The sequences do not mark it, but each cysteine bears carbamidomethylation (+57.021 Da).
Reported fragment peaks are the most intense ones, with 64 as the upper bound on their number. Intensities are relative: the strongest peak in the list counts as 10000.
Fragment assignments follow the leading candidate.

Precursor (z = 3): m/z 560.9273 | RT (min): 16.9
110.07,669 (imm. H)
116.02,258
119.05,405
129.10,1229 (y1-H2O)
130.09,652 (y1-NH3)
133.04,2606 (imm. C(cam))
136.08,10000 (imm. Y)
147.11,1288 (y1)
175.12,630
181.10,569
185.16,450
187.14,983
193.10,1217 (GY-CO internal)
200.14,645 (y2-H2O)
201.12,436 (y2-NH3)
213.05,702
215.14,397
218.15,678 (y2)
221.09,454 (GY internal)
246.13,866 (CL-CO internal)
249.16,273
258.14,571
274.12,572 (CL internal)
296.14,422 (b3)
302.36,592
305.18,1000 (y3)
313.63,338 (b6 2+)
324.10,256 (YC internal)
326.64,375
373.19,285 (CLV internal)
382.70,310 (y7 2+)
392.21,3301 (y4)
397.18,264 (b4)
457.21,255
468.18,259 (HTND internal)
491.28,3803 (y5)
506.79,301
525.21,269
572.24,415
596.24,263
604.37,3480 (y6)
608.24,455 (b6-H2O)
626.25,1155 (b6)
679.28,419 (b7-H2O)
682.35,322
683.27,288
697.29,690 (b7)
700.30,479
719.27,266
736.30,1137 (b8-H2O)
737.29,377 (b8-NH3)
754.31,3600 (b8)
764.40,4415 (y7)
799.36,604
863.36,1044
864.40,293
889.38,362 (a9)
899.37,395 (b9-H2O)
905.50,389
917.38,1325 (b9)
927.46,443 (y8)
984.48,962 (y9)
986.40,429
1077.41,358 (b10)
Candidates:
1) TGHTNDAGYCLVSSAK (0.99)
Modified residues: only the fixed ones; Molecular formula: C69H109N21O26S; Calculated mass: 1679.7573 Da; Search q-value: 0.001; Measured neutral mass: 1679.760 Da

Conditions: Sample: Legionella pneumophila. The proteins were cleaved with trypsin. Fragmentation by HCD; spectra measured on Q Exactive.